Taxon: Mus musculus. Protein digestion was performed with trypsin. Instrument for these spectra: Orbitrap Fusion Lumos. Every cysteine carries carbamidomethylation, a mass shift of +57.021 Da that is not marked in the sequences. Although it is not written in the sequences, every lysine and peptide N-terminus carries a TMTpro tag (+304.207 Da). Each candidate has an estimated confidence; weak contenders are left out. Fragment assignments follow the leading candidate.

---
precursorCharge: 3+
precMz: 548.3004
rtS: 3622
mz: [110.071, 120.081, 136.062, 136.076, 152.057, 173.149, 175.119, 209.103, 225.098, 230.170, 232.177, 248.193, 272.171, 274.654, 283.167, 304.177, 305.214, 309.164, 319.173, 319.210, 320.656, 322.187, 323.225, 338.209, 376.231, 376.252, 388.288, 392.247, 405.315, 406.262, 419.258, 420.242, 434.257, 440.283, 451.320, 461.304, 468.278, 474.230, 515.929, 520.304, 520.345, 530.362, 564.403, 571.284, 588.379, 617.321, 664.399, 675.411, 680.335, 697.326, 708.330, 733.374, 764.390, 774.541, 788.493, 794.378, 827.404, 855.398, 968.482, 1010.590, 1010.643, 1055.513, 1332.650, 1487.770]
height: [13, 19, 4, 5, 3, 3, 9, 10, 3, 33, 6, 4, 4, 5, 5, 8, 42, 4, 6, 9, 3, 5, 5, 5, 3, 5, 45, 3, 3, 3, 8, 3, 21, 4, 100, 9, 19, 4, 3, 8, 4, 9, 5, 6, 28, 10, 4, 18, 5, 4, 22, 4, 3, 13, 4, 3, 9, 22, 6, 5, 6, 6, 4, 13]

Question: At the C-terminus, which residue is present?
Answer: Lysine (K)

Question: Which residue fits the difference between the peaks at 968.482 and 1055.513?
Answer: The gap comes to 87.031. The residue that fits is serine (S), residue mass 87.032.

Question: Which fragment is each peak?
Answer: 451.32 = y1, 588.38 = y2, 675.41 = y3, 338.21 = y3(2+), 788.49 = y4, 419.26 = b1, 708.33 = b3, 855.40 = b4, 968.48 = b5, 1055.51 = b6, 520.30 = a2, 680.34 = a3, 827.40 = a4, 225.10 = internal-SH, 110.07 = imm H, 120.08 = imm F, 305.21 = intact tag

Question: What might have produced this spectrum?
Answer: NECFLSHK
Confidence: 99%
Other contenders: n/a

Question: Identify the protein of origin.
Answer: Albumin (ALB, P02769, Bos taurus), residues 123 to 130.